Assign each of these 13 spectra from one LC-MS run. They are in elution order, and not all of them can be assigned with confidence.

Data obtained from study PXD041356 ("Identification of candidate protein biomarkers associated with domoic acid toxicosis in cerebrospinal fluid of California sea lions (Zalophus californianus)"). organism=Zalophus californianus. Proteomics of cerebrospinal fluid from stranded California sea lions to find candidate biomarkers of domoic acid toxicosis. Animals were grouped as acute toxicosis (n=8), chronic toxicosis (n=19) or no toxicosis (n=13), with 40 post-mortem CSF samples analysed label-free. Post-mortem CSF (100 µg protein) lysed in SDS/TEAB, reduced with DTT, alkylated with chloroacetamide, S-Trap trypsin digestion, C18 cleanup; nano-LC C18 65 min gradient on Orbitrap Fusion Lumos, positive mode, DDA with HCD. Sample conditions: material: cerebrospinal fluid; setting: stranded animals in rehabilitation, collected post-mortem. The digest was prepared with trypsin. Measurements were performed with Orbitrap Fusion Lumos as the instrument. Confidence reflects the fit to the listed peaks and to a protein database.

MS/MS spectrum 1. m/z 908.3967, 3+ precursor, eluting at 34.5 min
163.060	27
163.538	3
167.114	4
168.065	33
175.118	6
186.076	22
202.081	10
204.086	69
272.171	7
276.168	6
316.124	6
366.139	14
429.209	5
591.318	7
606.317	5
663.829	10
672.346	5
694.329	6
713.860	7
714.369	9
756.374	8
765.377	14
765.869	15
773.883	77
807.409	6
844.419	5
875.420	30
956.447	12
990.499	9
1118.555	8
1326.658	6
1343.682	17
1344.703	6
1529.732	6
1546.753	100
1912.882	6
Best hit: NSNLQHIN[Glycan:HexNAc2Hex6]FTR with an M+1 precursor
Chance of being right: 0.90
Alternatives: -
Peak labels:
- Y1, 1546.753
- Y1²⁺, 773.883
- HexNAc oxonium, 204.086
- HexNAc-2H2O oxonium, 168.065
- Y2²⁺, 875.420
- HexNAc-H2O oxonium, 186.076
- Y0, 1343.682
- HexHexNAc oxonium, 366.139
- Y3²⁺, 956.447
- b(2), 202.081
- b(6), 694.329
- b(3), 316.124
- b(7), 807.409
- y(2), 276.168
- y(1), 175.118
- Y0²⁺, 672.346
- b(4), 429.209
- y(10)-H2O²⁺, 606.317

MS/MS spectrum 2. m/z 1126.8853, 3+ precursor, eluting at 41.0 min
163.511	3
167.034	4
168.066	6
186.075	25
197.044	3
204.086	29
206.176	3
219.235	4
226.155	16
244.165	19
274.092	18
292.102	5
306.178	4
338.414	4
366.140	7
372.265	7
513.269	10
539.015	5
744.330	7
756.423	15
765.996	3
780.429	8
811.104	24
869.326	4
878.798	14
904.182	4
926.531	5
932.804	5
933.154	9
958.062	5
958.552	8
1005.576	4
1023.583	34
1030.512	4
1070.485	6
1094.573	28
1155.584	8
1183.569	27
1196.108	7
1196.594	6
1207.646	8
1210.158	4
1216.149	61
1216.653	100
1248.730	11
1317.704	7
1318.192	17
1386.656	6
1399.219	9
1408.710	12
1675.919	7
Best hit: no confident match

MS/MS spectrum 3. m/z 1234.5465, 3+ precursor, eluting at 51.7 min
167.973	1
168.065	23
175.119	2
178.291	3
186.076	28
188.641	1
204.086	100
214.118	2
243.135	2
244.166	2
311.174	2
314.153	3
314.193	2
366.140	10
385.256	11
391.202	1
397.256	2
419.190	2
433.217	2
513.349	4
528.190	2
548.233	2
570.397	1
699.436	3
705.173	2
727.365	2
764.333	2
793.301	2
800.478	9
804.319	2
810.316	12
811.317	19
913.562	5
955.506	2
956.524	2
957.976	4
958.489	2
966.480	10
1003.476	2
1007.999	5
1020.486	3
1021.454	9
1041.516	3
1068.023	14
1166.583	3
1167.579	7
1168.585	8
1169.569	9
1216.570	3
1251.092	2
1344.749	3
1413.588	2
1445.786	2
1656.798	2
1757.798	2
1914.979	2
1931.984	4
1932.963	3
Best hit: GEGNETSNMVITWKPLR with an N-glycan of about 1769 Da, composition not settled, taking the precursor as the M+1 isotope peak
Chance of being right: 0.90
Alternatives: -
Peak labels:
- HexNAc oxonium, 204.086
- HexNAc-H2O oxonium, 186.076
- HexNAc-2H2O oxonium, 168.065
- Y1²⁺, 1068.023
- y(3), 385.256
- Y0²⁺, 966.480
- HexHexNAc oxonium, 366.140
- Y2²⁺, 1169.569
- y(6), 800.478
- y(7), 913.562
- y(4), 513.349
- Y0, 1931.984
- y(11), 1344.749
- y(5), 699.436
- y(12), 1445.786
- y(1), 175.119
- Hex2HexNAc oxonium, 528.190

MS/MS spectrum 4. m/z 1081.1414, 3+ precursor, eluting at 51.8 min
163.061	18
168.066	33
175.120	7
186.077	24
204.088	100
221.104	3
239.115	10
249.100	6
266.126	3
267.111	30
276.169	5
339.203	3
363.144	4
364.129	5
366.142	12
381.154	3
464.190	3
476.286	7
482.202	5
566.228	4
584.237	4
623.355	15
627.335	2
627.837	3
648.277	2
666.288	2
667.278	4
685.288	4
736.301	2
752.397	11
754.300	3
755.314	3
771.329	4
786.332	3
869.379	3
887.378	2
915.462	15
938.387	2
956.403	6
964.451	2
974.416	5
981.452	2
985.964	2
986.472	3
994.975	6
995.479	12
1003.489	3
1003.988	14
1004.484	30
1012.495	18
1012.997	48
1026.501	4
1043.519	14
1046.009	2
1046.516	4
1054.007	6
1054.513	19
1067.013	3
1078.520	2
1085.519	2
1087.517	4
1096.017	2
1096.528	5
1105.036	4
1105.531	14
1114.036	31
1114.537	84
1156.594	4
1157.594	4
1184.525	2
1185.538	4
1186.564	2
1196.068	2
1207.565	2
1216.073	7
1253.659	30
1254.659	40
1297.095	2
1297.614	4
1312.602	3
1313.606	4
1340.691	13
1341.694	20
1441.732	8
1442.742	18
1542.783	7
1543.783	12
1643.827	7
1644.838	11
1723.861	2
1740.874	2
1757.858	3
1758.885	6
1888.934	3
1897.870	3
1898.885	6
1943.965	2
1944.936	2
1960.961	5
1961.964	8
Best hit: HEN[Glycan:HexNAc2Hex5]TTTSPIQYEFSLTR with an M+1 precursor
Chance of being right: 0.90
Alternatives: -
Peak labels:
- HexNAc oxonium, 204.088
- Y1²⁺ 13C, 1114.537
- Y0²⁺ 13C, 1012.997
- y(10) 13C, 1254.659
- HexNAc-2H2O oxonium, 168.066
- Y1²⁺, 1114.036
- y(10), 1253.659
- b(2), 267.111
- HexNAc-H2O oxonium, 186.077
- y(11) 13C, 1341.694
- Y0²⁺, 1012.495
- y(12) 13C, 1442.742
- y(7), 915.462
- y(5), 623.355
- y(8), 1043.519
- y(11), 1340.691
- y(13) 13C, 1543.783
- HexHexNAc oxonium, 366.142
- y(6), 752.397
- y(14) 13C, 1644.838
- a(2), 239.115
- y(12), 1441.732
- y(13), 1542.783
- y(1), 175.120
- y(14), 1643.827
- y(4), 476.286
- b(2)-H2O, 249.100
- y(2), 276.169
- b(3)-NH3, 364.129
- b(4), 482.202
- b(7), 771.329
- b(5)-NH3, 566.228
- b(6)-NH3, 667.278
- y(9) 13C, 1157.594
- b(3)-H2O, 363.144
- y(9), 1156.594
- y(8)-NH3, 1026.501
- y(15), 1757.858
- y(10)²⁺ 13C, 627.837
- b(3), 381.154
- internal PIQ, 339.203
- b(4)-H2O, 464.190
- b(7)-NH3, 754.300
- y(15)-NH3, 1740.874
- y(10)²⁺, 627.335
- b(9)-NH3, 964.451
- b(6)-H2O, 666.288

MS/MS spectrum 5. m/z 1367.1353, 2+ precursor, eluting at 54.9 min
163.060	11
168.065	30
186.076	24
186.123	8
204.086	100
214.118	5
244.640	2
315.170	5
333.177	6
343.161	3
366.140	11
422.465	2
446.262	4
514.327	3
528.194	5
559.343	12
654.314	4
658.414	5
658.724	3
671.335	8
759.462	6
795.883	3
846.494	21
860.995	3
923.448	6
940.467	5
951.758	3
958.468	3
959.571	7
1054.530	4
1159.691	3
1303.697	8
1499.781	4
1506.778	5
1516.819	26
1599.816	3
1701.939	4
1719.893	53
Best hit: NVETN[Glycan:HexNAc2Hex5]ISTVLIEGK
Chance of being right: 0.90
Alternatives: -
Peak labels:
- HexNAc oxonium, 204.086
- Y1, 1719.893
- HexNAc-2H2O oxonium, 168.065
- Y0, 1516.819
- HexNAc-H2O oxonium, 186.076
- y(8), 846.494
- y(5), 559.343
- HexHexNAc oxonium, 366.140
- b(6), 671.335
- y(12), 1303.697
- a(2), 186.123
- y(9), 959.571
- y(3), 333.177
- y(7), 759.462
- b(9)-H2O, 940.467
- b(2), 214.118
- a(3), 315.170
- y(6), 658.414
- Hex2HexNAc oxonium, 528.194
- y(4), 446.262
- b(10)-NH3, 1054.530
- b(6)-NH3, 654.314
- b(3), 343.161

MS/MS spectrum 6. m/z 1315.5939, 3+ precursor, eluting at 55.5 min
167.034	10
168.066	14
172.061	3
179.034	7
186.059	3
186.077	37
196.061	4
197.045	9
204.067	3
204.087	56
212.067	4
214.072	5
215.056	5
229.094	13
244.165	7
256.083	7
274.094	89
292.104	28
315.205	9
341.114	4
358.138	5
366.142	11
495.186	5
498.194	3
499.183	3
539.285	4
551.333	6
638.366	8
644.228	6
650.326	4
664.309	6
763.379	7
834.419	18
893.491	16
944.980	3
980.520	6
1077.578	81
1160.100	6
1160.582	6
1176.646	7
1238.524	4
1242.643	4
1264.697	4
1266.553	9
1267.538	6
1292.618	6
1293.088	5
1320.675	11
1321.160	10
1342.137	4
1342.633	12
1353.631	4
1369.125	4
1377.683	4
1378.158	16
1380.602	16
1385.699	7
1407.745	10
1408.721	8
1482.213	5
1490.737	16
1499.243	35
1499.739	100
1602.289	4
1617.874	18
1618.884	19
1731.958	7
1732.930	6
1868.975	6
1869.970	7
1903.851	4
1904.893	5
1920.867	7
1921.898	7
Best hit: NNEGTYYTSVHNPLSGSVPSPSASHVAPK + O-linked sugar of composition HexNAc1Hex1NeuAc2 (+947.323 Da) (site open)
Chance of being right: 0.90
Alternatives: -
Peak labels:
- Y0²⁺ 13C, 1499.739
- NeuAc-H2O oxonium, 274.094
- y(11), 1077.578
- HexNAc oxonium, 204.087
- HexNAc-H2O oxonium, 186.077
- Y0²⁺, 1499.243
- NeuAc oxonium, 292.104
- y(17) 13C, 1618.884
- y(17), 1617.874
- y(9), 893.491
- b(12), 1380.602
- HexNAc-2H2O oxonium, 168.066
- b(2), 229.094
- HexHexNAc oxonium, 366.142
- y(15), 1407.745
- b(11), 1266.553
- y(3), 315.205
- y(6), 638.366
- y(2), 244.165
- y(19) 13C, 1869.970
- b(18), 1920.867
- y(12), 1176.646
- y(10), 980.520
- y(23)²⁺, 1160.100
- y(19), 1868.975
- y(5), 551.333
- b(3), 358.138
- b(18)-NH3, 1903.851
- b(27)-NH3²⁺, 1369.125
- y(11)²⁺, 539.285
- b(2)-NH3, 212.067
- b(26)²⁺, 1342.137
- b(3)-NH3, 341.114
- b(5)-H2O, 498.194
- b(5)-NH3, 499.183

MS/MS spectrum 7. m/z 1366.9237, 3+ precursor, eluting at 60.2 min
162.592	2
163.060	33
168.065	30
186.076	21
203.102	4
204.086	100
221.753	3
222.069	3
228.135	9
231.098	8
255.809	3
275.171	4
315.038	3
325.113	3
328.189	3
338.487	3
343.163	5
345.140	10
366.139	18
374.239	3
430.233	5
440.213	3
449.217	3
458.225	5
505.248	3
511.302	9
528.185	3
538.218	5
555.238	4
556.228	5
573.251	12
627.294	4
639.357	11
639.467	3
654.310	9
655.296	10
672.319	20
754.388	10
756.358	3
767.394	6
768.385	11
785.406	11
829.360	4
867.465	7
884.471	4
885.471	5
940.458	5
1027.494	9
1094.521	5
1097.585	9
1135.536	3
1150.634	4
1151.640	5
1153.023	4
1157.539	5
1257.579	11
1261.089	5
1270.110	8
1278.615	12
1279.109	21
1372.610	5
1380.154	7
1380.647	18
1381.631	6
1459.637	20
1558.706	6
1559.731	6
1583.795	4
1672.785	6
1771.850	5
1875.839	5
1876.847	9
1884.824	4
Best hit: TENLDVIVN[Glycan:HexNAc2Hex7]VSDTESWDQHVQK with an M+2 precursor
Chance of being right: 0.90
Alternatives: -
Peak labels:
- HexNAc oxonium, 204.086
- HexNAc-2H2O oxonium, 168.065
- HexNAc-H2O oxonium, 186.076
- Y0²⁺ 13C, 1279.109
- b(6), 672.319
- y(12), 1459.637
- Y1²⁺ 13C, 1380.647
- HexHexNAc oxonium, 366.139
- b(5), 573.251
- Y0²⁺, 1278.615
- b(7)-NH3, 768.385
- y(5), 639.357
- b(7), 785.406
- y(10), 1257.579
- b(6)-NH3, 655.296
- y(6), 754.388
- b(3), 345.140
- y(4), 511.302
- b(6)-H2O, 654.310
- b(10), 1097.585
- y(8), 1027.494
- internal NL, 228.135
- b(2), 231.098
- Y1²⁺, 1380.154
- y(13), 1558.706
- b(7)-H2O, 767.394
- y(11), 1372.610
- b(4), 458.225
- b(8) 13C, 885.471
- y(7), 940.458
- b(5)-NH3, 556.228
- internal NLD, 343.163
- b(5)-H2O, 555.238
- b(8), 884.471
- y(2), 275.171
- a(2), 203.102
- b(4)-H2O, 440.213
- Hex2HexNAc oxonium, 528.185
- y(3), 374.239
- y(8)-H2O²⁺, 505.248

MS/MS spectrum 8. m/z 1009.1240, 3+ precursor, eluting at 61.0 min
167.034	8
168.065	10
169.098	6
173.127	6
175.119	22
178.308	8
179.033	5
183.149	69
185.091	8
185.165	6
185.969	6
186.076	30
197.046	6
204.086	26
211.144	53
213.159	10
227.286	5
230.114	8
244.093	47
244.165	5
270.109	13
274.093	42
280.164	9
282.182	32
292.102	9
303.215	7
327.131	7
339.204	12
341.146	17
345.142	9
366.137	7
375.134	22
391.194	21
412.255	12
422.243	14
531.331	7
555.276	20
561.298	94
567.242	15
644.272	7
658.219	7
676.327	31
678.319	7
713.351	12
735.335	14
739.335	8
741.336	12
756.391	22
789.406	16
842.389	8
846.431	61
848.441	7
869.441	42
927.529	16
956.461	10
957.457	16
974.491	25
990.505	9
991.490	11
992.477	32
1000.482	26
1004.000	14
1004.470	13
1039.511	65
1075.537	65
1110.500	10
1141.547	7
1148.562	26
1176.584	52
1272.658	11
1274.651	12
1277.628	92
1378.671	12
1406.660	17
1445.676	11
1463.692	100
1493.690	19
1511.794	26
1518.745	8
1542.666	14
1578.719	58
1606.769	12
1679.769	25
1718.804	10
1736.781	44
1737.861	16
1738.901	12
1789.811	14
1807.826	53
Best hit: APGDPEPAAS[Glycan:O-HexNAc1Hex1NeuAc2]EEPLWLDRK
Chance of being right: 0.90
Alternatives: -
Peak labels:
- Y0²⁺, 1039.511
- y(15)²⁺, 869.441
- NeuAc-H2O oxonium, 274.093
- HexNAc-H2O oxonium, 186.076
- y(13), 1511.794
- HexNAc oxonium, 204.086
- y(13)²⁺, 756.391
- b(4), 341.146
- y(7), 927.529
- b(18)-H2O²⁺, 957.457
- y(15), 1737.861
- b(6), 567.242
- b(8), 735.335
- y(18)²⁺, 1004.000
- internal PGD, 270.109
- y(10), 1272.658
- HexNAc-2H2O oxonium, 168.065
- NeuAc oxonium, 292.102
- internal AAS, 230.114
- y(2), 303.215
- y(4), 531.331
- HexHexNAc oxonium, 366.137
- b(2), 169.098

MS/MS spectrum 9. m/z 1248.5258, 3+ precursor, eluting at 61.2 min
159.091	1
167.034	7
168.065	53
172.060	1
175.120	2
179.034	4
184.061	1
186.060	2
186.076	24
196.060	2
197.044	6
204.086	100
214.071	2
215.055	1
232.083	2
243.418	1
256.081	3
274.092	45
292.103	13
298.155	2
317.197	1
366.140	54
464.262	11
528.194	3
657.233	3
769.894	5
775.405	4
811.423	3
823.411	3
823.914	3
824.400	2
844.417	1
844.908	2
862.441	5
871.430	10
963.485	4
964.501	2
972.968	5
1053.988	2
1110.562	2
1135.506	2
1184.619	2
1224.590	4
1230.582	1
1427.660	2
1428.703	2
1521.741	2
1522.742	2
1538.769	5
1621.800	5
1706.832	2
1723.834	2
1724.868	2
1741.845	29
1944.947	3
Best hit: WKN[Glycan:HexNAc4Hex5NeuAc2]FTSPVDAAFR
Chance of being right: 0.90
Alternatives: -
Peak labels:
- HexNAc oxonium, 204.086
- HexHexNAc oxonium, 366.140
- HexNAc-2H2O oxonium, 168.065
- NeuAc-H2O oxonium, 274.092
- Y1, 1741.845
- HexNAc-H2O oxonium, 186.076
- NeuAc oxonium, 292.103
- y(4), 464.262
- Y1²⁺, 871.430
- Y0, 1538.769
- y(8), 862.441
- Y0²⁺, 769.894
- Y2²⁺, 972.968
- y(7), 775.405
- y(11), 1224.590
- y(9), 963.485
- Y2, 1944.947
- Hex2HexNAc oxonium, 528.194
- HexHexNAcNeuAc oxonium, 657.233
- y(10), 1110.562
- Y3²⁺, 1053.988
- b(2)-NH3, 298.155
- y(1), 175.120
- y(8)-H2O, 844.417
- immonium W, 159.091

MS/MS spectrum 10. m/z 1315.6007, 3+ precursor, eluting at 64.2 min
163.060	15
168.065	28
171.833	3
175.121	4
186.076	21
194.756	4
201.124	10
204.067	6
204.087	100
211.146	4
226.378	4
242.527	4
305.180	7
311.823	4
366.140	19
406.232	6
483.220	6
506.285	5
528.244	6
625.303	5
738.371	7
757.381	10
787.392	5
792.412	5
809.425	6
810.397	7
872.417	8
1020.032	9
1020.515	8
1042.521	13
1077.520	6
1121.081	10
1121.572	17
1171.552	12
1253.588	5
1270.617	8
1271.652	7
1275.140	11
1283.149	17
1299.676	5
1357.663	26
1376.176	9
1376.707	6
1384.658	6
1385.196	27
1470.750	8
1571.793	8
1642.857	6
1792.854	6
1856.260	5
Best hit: DLQGNPIANATISVEGIDHDVTSAK with an N-glycan of about 1379 Da, composition not settled, taking the precursor as the M+1 isotope peak
Chance of being right: 0.90
Alternatives: -
Peak labels:
- HexNAc oxonium, 204.087
- HexNAc-2H2O oxonium, 168.065
- y(13), 1357.663
- HexNAc-H2O oxonium, 186.076
- HexHexNAc oxonium, 366.140
- Y0²⁺, 1283.149
- y(10), 1042.521
- y(11), 1171.552
- a(2), 201.124
- y(7), 757.381
- y(14), 1470.750
- y(15), 1571.793
- y(8), 872.417
- y(12), 1270.617
- b(7), 738.371
- y(3), 305.180
- Y1²⁺, 1384.658
- y(16), 1642.857
- b(5), 528.244
- b(14)-H2O, 1376.707
- b(11)-H2O, 1077.520
- b(8), 809.425
- y(4), 406.232
- b(6), 625.303
- y(12)-NH3, 1253.588
- internal PI, 211.146

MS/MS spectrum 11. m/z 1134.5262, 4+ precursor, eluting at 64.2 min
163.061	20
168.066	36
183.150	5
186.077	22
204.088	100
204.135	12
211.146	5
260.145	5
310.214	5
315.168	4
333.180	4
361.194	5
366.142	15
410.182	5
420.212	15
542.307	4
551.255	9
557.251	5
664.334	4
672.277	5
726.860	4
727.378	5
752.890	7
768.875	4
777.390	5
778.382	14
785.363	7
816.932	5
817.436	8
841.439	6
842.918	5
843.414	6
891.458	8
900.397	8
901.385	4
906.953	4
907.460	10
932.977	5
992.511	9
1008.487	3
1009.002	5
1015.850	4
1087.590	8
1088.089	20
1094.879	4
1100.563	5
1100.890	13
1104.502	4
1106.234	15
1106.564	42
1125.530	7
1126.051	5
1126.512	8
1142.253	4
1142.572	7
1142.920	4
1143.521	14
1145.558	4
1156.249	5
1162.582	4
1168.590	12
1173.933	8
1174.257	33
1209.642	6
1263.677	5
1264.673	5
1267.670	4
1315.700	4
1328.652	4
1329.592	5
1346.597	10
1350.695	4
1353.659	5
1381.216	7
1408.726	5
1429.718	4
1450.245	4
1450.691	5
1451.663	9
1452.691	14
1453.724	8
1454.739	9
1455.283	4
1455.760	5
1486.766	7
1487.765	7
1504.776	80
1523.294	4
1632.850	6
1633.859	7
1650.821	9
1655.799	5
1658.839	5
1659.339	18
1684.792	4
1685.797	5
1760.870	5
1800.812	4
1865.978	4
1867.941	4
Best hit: N[Glycan:HexNAc2Hex5]GTHFDIDKDPLVTMKPGSGTLTINIMSEGK with an M+2 precursor
Chance of being right: 0.90
Alternatives: -
Peak labels:
- HexNAc oxonium, 204.088
- y(15), 1504.776
- Y0³⁺ 13C, 1106.564
- HexNAc-2H2O oxonium, 168.066
- Y1³⁺ 13C, 1174.257
- HexNAc-H2O oxonium, 186.077
- y(21)²⁺ 13C, 1088.089
- Y0²⁺ 13C, 1659.339
- HexHexNAc oxonium, 366.142
- y(4), 420.212
- Y0³⁺, 1106.234
- b(13), 1452.691
- y(7), 778.382
- b(10), 1143.521
- y(2), 204.135
- b(16)²⁺ 13C, 907.460
- y(5), 551.255
- y(9), 992.511
- y(21)²⁺, 1087.590
- y(16)²⁺ 13C, 817.436
- b(8), 900.397
- Y1³⁺, 1173.933
- y(8), 891.458
- y(15)²⁺, 752.890
- y(15)-NH3, 1487.765
- y(16) 13C, 1633.859
- y(15)-H2O, 1486.766
- b(7), 785.363
- y(16), 1632.850
- b(15)²⁺ 13C, 843.414
- y(16)²⁺, 816.932
- y(18)²⁺, 932.977
- Y0²⁺, 1658.839
- internal MK, 260.145
- b(6), 672.277
- b(15) 13C, 1685.797
- internal PL, 211.146
- b(5), 557.251
- b(4), 410.182
- internal TMK, 361.194
- b(14)²⁺, 777.390
- y(12) 13C, 1264.673
- y(12), 1263.677
- internal PL-CO, 183.150
- b(15)²⁺, 842.918
- internal PLV, 310.214
- b(12), 1353.659
- b(15), 1684.792
- y(3)-H2O, 315.168
- y(13), 1350.695
- b(16)²⁺, 906.953
- y(6), 664.334
- b(13)²⁺, 726.860
- internal PLVTM, 542.307
- y(3), 333.180
- b(14)-NH3²⁺, 768.875

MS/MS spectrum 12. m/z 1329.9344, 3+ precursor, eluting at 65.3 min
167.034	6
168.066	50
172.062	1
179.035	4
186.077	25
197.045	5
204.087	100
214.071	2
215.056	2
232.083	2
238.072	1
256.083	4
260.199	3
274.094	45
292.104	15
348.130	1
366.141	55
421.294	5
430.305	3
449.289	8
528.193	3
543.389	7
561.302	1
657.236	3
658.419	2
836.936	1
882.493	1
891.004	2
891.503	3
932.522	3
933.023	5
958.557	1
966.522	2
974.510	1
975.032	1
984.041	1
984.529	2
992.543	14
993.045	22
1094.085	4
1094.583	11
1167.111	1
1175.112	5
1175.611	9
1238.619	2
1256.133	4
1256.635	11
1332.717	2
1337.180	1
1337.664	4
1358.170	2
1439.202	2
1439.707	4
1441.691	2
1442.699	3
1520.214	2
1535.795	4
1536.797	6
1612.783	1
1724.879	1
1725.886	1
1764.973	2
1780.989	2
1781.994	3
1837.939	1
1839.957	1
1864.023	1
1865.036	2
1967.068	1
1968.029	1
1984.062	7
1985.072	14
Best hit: VVLHPN[Glycan:HexNAc4Hex5NeuAc2]YSNVDIGLIK with an M+2 precursor
Chance of being right: 0.90
Alternatives: -
Peak labels:
- HexNAc oxonium, 204.087
- HexHexNAc oxonium, 366.141
- HexNAc-2H2O oxonium, 168.066
- NeuAc-H2O oxonium, 274.094
- HexNAc-H2O oxonium, 186.077
- Y1²⁺ 13C, 993.045
- NeuAc oxonium, 292.104
- Y1 13C, 1985.072
- Y1²⁺, 992.543
- Y4²⁺ 13C, 1256.635
- Y2²⁺ 13C, 1094.583
- Y3²⁺ 13C, 1175.611
- b(4), 449.289
- Y1, 1984.062
- y(5), 543.389
- Y3²⁺, 1175.112
- a(4), 421.294
- Y4²⁺, 1256.133
- Y2²⁺, 1094.085
- Y0 13C, 1781.994
- y(4), 430.305
- HexHexNAcNeuAc oxonium, 657.236
- y(2), 260.199
- Hex2HexNAc oxonium, 528.193
- Y0²⁺ 13C, 891.503
- Y0, 1780.989
- y(6), 658.419
- b(11), 1238.619
- Y0²⁺, 891.004
- y(12), 1332.717
- y(9), 958.557
- Y5²⁺, 1337.180

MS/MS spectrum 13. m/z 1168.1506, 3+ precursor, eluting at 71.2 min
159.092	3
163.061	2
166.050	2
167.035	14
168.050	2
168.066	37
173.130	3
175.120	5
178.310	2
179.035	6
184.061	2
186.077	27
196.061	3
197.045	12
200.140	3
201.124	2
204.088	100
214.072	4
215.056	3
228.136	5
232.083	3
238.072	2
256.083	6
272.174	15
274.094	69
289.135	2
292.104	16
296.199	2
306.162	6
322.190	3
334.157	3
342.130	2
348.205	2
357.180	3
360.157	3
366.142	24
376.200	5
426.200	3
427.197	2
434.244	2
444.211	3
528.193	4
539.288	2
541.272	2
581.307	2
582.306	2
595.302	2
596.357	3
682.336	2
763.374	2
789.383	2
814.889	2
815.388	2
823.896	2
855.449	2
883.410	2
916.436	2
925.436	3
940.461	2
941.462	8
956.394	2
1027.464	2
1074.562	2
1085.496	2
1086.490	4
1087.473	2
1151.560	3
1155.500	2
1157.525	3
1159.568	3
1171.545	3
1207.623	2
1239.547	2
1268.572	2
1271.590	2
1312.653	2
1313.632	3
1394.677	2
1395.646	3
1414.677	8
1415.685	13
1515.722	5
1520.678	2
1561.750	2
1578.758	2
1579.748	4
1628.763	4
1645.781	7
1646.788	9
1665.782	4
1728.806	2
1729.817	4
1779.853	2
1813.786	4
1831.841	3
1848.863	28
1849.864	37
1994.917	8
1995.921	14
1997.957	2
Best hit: WFTSGLASN[Glycan:HexNAc3Hex5Fuc1NeuAc1]SSWFR
Chance of being right: 0.90
Alternatives: -
Peak labels:
- HexNAc oxonium, 204.088
- NeuAc-H2O oxonium, 274.094
- Y1 13C, 1849.864
- HexNAc-2H2O oxonium, 168.066
- Y1, 1848.863
- HexNAc-H2O oxonium, 186.077
- HexHexNAc oxonium, 366.142
- NeuAc oxonium, 292.104
- Y1+Fuc 13C, 1995.921
- Y0 13C, 1646.788
- Y1+Fuc, 1994.917
- Y0, 1645.781
- a(2), 306.162
- y(1), 175.120
- Hex2HexNAc oxonium, 528.193
- b(2), 334.157
- immonium W, 159.092
- y(2), 322.190
- y(5), 682.336
- y(4), 595.302
- b(7), 763.374
- y(7), 883.410